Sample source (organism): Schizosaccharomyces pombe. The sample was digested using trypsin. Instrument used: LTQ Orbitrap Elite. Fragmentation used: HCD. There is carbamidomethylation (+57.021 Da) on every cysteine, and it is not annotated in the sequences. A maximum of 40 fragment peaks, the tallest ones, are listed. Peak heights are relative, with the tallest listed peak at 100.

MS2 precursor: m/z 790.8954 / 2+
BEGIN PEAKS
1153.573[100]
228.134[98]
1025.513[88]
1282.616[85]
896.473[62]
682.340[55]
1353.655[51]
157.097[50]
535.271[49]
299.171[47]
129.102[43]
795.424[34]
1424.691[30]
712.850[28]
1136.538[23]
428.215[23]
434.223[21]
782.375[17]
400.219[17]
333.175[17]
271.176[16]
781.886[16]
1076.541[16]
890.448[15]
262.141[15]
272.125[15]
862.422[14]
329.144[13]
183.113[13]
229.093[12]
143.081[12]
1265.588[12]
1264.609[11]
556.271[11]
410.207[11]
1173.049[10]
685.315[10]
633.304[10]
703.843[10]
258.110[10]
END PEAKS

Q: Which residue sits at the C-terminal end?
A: Lysine, written K.

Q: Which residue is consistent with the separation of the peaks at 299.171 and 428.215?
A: The gap comes to 129.044. The residue that fits is glutamate (E), residue mass 129.043.

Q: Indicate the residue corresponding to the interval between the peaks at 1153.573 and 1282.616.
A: The spacing comes out at 129.043. That corresponds to glutamate (E), residue mass 129.043.

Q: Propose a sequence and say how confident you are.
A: GVAAEQETLFTTADK
Match probability: 0.99

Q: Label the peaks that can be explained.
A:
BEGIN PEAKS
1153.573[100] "y10"
228.134[98] "b3"
1025.513[88] "y9"
1282.616[85] "y11"
896.473[62] "y8"
682.340[55] "y6"
1353.655[51] "y12"
157.097[50] "b2"
535.271[49] "y5"
299.171[47] "b4"
129.102[43] "a2"
795.424[34] "y7"
1424.691[30] "y13"
712.850[28] "y13 2+"
1136.538[23] "y10-NH3"
428.215[23] "b5"
434.223[21] "y4"
782.375[17] "precursor-NH3 2+"
400.219[17] "a5"
333.175[17] "y3"
271.176[16] "a4"
781.886[16] "precursor-H2O 2+"
1076.541[16] "?"
890.448[15] "?"
262.141[15] "y2"
272.125[15] "AAE internal"
862.422[14] "?"
329.144[13] "AEQ internal"
183.113[13] "?"
229.093[12] "?"
143.081[12] "AA internal"
1265.588[12] "y11-NH3"
1264.609[11] "y11-H2O"
556.271[11] "b6"
410.207[11] "b5-H2O"
1173.049[10] "?"
685.315[10] "b7"
633.304[10] "y11-NH3 2+"
703.843[10] "y13-H2O 2+"
258.110[10] "EQ internal"
END PEAKS

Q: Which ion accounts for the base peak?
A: m/z 1153.573 is identified as y10, representing the last 10 residues (QETLFTTADK), charge 1+.

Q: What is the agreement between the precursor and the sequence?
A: Calc. m/z 790.8938, error +2.1 ppm.

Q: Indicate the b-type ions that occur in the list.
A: b2, b3, b4, b5, b6 and b7.